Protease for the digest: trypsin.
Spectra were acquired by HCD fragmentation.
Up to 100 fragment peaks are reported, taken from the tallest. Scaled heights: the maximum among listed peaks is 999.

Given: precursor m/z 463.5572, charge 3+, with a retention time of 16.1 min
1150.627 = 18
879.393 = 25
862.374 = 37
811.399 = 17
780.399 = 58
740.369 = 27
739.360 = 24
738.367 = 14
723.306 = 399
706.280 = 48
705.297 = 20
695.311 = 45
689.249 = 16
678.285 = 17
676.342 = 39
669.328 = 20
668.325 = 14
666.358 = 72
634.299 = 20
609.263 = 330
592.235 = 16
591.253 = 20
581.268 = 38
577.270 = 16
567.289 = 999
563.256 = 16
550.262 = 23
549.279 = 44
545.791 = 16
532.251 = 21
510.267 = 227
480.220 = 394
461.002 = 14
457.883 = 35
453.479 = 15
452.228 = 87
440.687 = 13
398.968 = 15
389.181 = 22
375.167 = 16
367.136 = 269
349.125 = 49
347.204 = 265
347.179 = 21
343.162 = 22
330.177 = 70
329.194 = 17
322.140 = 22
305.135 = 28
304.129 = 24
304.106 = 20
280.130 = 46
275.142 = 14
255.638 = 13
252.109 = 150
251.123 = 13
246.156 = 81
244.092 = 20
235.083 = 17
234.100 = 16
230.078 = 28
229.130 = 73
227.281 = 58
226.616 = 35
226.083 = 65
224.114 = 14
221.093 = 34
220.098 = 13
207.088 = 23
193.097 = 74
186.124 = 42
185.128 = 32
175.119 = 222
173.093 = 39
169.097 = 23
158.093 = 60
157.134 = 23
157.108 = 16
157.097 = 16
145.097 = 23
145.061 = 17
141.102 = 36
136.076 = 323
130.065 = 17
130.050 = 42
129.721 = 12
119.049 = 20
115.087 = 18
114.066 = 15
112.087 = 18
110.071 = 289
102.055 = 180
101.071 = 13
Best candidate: HNDLENVGYTAR (prob. 0.99)
PTMs: none | Elemental formula: C58H89N19O21 | Mass error: +1.2 ppm | Share of listed intensity explained: 86% | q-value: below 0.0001 | Precursor neutral mass: 1387.650 Da | Order taken from the database: H1-N2
What each peak is:
175.119,y1
246.156,y2
347.204,y3
510.267,y4
255.638,y4^2
567.289,y5
666.358,y6
780.399,y7
252.109,b2
367.136,b3
480.220,b4
609.263,b5
305.135,b5^2
723.306,b6
879.393,b8
157.108,y1-H2O
158.093,y1-NH3
229.130,y2-NH3
329.194,y3-H2O
330.177,y3-NH3
549.279,y5-H2O
550.262,y5-NH3
275.142,y5-H2O^2
234.100,b2-H2O
235.083,b2-NH3
349.125,b3-H2O
591.253,b5-H2O
592.235,b5-NH3
705.297,b6-H2O
706.280,b6-NH3
862.374,b8-NH3
563.256,b10-H2O^2
224.114,a2
452.228,a4
581.268,a5
695.311,a6
457.883,parent-NH3^3
145.097,int. TA-CO
157.097,int. VG
173.093,int. TA
193.097,int. GY-CO
221.093,int. GY
226.083,int. EN-H2O
230.078,int. ND
244.092,int. EN
304.129,int. GYT-H2O
322.140,int. GYT
343.162,int. NDL
102.055,immonium E
110.071,immonium H
112.087,immonium R-NH3
136.076,immonium Y